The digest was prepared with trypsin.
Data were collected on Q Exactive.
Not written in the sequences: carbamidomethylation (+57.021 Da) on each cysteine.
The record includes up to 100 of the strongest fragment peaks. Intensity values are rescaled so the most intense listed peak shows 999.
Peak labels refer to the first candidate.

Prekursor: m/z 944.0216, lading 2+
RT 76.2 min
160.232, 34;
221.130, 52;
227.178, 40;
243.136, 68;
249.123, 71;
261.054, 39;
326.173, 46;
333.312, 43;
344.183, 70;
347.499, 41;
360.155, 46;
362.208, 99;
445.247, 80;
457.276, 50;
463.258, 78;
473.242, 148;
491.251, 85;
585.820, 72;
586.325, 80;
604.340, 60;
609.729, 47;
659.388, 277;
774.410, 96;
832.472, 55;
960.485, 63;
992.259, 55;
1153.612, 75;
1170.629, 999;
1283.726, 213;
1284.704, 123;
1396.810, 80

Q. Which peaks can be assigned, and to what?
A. 221.13 internal TF-CO | 227.18 internal LL | 243.14 b2 | 249.12 internal TF | 326.17 b3-H2O | 344.18 b3 | 362.21 internal TFL | 463.26 a4 | 473.24 b4-H2O | 491.25 b4 | 585.82 y10++ | 586.33 b5-H2O | 604.34 b5 | 659.39 y6 | 774.41 y7 | 960.49 y8 | 1153.61 y10-NH3 | 1170.63 y10 | 1283.73 y11 | 1396.81 y12

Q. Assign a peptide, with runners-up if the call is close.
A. LETFLLPLWDGINLSR
Chance of being right: 0.99

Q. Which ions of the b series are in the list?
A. b2, b3, b4 and b5.

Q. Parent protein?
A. Uncharacterized protein (MDCFG202_LOCUS434365, A0A9N8WWZ4, Gibberella zeae), residues 887 to 902; it is shared, with other genes numbering 1.